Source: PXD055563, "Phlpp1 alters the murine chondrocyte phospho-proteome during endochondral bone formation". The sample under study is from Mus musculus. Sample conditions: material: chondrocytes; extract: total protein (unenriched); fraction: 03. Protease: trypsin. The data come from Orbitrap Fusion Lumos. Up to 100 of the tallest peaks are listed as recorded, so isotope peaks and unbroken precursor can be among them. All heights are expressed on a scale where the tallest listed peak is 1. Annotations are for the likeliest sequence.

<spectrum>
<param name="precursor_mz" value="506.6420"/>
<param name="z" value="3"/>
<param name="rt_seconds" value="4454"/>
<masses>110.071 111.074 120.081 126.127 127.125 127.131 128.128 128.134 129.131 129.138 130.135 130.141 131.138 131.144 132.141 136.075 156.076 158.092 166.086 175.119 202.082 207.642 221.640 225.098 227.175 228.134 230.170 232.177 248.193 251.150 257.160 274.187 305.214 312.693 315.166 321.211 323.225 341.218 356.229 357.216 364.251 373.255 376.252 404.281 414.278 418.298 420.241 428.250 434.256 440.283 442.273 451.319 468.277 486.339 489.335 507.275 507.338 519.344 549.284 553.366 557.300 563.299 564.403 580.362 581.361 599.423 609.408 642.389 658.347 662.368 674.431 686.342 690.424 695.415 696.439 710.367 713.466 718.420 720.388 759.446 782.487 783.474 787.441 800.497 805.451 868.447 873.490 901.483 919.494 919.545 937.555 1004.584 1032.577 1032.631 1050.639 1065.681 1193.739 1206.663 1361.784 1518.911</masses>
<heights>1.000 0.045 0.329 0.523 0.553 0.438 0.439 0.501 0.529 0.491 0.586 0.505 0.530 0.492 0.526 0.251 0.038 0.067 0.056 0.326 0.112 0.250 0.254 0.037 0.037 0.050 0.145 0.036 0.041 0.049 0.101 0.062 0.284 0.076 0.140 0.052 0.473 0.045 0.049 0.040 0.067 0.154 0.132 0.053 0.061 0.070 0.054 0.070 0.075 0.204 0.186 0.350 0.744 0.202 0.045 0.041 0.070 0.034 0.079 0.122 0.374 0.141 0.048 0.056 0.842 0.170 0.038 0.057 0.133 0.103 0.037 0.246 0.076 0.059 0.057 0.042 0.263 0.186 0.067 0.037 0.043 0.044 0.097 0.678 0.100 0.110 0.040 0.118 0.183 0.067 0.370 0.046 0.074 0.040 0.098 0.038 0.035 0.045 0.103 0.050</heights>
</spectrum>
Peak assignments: [(175.119, "y1"), (274.187, "y2"), (373.255, "y3"), (486.339, "y4"), (599.423, "y5"), (713.466, "y6"), (800.497, "y7"), (937.555, "y8"), (1050.639, "y9"), (468.277, "b1"), (581.361, "b2"), (718.420, "b3"), (805.451, "b4"), (919.494, "b5"), (1032.577, "b6"), (158.092, "y1-NH3"), (257.160, "y2-NH3"), (356.229, "y3-NH3"), (696.439, "y6-NH3"), (782.487, "y7-H2O"), (783.474, "y7-NH3"), (919.545, "y8-H2O"), (1032.631, "y9-H2O"), (787.441, "b4-H2O"), (901.483, "b5-H2O"), (440.283, "a1"), (553.366, "a2"), (690.424, "a3"), (1004.584, "a6"), (202.082, "internal-SN"), (225.098, "internal-HS"), (227.175, "internal-LI"), (228.134, "internal-NL"), (251.150, "internal-LH"), (315.166, "internal-SNL"), (341.218, "internal-NLI"), (428.250, "internal-SNLI"), (110.071, "imm. H"), (136.075, "imm. Y"), (305.214, "cleaved tag"), (126.127, "reporter ion"), (127.125, "reporter ion"), (127.131, "reporter ion"), (128.128, "reporter ion"), (128.134, "reporter ion"), (129.131, "reporter ion"), (129.138, "reporter ion"), (130.135, "reporter ion"), (130.141, "reporter ion"), (131.138, "reporter ion"), (131.144, "reporter ion"), (132.141, "reporter ion"), (111.074, "imm. H 13C")]
Leading candidate: (tmtpro)-YLHSNLIVVR - 99%
PTMs: a TMTpro tag on the N-terminus; Chemical formula: C64[13C]7H117N17[15N]2O17; Share of listed intensity explained: 74%; Cleavages seen: 9 of 9; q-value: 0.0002; Protein match: Chondroitin sulfate N-acetylgalactosaminyltransferase 1 (Csgalnact1, Q8BJQ9); Location: 455-464; Order taken from the database: none